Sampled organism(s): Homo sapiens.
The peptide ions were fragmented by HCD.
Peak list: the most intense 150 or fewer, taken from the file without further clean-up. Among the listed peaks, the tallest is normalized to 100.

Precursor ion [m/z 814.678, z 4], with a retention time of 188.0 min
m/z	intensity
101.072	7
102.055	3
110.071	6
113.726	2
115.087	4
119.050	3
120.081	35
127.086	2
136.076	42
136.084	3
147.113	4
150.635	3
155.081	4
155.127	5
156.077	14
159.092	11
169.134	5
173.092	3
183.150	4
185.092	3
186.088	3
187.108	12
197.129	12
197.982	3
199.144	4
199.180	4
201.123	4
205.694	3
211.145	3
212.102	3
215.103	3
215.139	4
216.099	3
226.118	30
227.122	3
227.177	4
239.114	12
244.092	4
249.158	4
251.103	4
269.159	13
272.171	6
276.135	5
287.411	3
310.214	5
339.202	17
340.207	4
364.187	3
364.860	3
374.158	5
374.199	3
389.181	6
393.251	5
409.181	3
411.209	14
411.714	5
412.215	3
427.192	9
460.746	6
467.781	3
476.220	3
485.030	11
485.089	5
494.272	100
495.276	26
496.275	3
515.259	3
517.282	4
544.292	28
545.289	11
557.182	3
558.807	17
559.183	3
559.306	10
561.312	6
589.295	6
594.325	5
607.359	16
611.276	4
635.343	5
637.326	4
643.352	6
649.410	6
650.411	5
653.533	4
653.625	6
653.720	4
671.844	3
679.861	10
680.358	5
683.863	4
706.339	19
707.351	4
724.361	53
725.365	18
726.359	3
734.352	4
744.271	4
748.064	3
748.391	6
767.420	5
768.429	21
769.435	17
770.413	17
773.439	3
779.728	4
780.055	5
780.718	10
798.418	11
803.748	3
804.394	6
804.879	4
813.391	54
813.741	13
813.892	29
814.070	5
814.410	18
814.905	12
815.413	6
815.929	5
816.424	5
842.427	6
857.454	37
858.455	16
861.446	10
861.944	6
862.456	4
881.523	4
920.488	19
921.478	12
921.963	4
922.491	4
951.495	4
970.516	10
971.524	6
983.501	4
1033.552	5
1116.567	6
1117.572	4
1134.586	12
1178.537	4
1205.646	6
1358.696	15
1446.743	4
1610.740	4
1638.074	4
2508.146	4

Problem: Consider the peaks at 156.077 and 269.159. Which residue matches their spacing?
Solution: The match is leucine or isoleucine (L/I): gap 113.082, residue mass 113.084.

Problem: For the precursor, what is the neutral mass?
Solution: 3254.683 Da [(m/z − 1.00728) × 4].

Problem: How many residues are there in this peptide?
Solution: Number of residues: 30.

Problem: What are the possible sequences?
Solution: THSTPSIPVLTAGQSGLYSPQYISYIPQIH
Conf.: secure, 99%

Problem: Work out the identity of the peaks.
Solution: 101.072 = immonium Q, 110.071 = immonium H, 136.076 = immonium Y, 155.081 = int. TA-18, 156.077 = y1, 169.134 = int. PV-28, 173.092 = int. TA, 183.150 = int. IP-28, 185.092 = int. PS, 186.088 = int. GQ, 197.129 = int. PV, 201.123 = int. SI, 211.145 = int. IP, 215.139 = int. LT, 216.099 = int. QS, 226.118 = int. PQ, 227.122 = int. PQ iso1, 239.114 = b2, 251.103 = int. YS, 269.159 = y2, 310.214 = int. IPV, 339.202 = int. IPQ, 340.207 = int. IPQ iso1, 364.187 = int. LYS, 389.181 = int. PQY, 409.181 = b4-18, 411.209 = b8^2+, 411.714 = b8^2+ iso1, 412.215 = b8^2+ iso2, 427.192 = b4, 460.746 = b9^2+, 494.272 = y4, 495.276 = y4 iso1, 496.275 = y4 iso2, 517.282 = b10^2+, 558.807 = b11-18^2+, 559.306 = b11-18^2+ iso1, 589.295 = int. PQYIS, 594.325 = b12-18^2+, 607.359 = y5, 611.276 = b6, 679.861 = y11^2+, 680.358 = y11^2+ iso1, 706.339 = b7-18, 724.361 = b7, 725.365 = b7 iso1, 770.413 = y6, 857.454 = y7, 858.455 = y7 iso1, 861.446 = y14^2+, 861.944 = y14^2+ iso1, 920.488 = b9, 1033.552 = b10, 1116.567 = y9-17, 1117.572 = y9-17 iso1, 1205.646 = b12, 1358.696 = y11

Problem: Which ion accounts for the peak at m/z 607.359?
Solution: The ion observed at m/z 607.359 is y5. It represents the last 5 residues (IPQIH), charge 1+.

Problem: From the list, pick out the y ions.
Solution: y1, y2, y4, y5, y6, y7, y11 and y14.

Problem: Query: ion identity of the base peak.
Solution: The peak at m/z 494.272 is y4: the last 4 residues (PQIH), charge 1+.